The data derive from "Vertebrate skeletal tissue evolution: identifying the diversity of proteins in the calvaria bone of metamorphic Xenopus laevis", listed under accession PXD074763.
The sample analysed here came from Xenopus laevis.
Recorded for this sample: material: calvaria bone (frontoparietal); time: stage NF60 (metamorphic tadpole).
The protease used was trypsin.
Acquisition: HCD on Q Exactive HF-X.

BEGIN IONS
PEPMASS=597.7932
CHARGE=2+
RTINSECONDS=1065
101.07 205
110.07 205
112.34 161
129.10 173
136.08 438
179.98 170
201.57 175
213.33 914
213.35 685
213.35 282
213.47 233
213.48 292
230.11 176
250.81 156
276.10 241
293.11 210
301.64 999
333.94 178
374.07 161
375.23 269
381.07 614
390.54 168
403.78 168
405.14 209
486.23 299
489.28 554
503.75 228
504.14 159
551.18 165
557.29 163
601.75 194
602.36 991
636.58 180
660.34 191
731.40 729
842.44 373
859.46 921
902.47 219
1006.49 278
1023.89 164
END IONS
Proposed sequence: STM[Oxidation]QELNSRL, very strong, 99%
Monoisotopic mass: 1193.5710 Da
Precursor mass error: +0.7 ppm
Intensity explained: 36%
Backbone bonds with an ion: 6 of 9
Taxon: Homo sapiens
Observed mass: 1193.572 Da
Peptide ends: one end was not made by the enzyme
Order taken from the database: S1-T2, S8-L10
Labelled peaks: {"101.07": "Imm-Q", "375.23": "y3", "405.14": "int(M[Oxidation]QE)", "489.28": "y4", "503.75": "y8 2+", "602.36": "y5", "731.40": "y6", "842.44": "y7-NH3", "859.46": "y7", "1006.49": "y8"}